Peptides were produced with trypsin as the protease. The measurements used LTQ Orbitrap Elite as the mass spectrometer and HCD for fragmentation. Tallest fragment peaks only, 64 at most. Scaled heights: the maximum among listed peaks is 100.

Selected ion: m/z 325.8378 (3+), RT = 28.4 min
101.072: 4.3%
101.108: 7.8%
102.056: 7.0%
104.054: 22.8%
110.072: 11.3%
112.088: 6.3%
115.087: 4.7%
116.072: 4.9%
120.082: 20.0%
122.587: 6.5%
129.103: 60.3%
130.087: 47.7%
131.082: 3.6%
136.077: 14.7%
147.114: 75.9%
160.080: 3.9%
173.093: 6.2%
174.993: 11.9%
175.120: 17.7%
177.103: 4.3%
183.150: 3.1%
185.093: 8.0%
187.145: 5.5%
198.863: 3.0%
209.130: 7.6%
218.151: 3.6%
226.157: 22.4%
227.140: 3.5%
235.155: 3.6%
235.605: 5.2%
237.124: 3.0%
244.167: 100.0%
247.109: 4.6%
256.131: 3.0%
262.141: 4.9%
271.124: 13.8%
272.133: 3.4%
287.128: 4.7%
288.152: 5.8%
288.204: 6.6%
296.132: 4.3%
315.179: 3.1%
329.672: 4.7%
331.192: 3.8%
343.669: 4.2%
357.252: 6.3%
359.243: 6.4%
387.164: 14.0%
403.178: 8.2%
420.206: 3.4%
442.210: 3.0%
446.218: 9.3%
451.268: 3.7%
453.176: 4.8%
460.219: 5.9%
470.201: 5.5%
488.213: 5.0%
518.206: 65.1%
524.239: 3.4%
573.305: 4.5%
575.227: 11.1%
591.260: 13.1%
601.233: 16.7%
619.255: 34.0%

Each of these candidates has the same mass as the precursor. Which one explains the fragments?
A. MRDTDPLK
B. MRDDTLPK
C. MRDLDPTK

Option B. Matched fragment ions of the b and y series: 5 for A, 8 for B and 3 for C.

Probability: 99%
Fragment ions: 101.108 is immonium K | 104.054 is immonium M | 112.088 is immonium R-NH3 | 122.587 is y2^2+ | 129.103 is y1-H2O | 130.087 is y1-NH3 | 147.114 is y1 | 226.157 is y2-H2O | 227.140 is y2-NH3 | 244.167 is y2 | 271.124 is b2-NH3 | 288.152 is b2 | 357.252 is y3 | 387.164 is int RDD | 403.178 is b3 | 488.213 is int RDDT | 518.206 is b4 | 591.260 is a5 | 619.255 is b5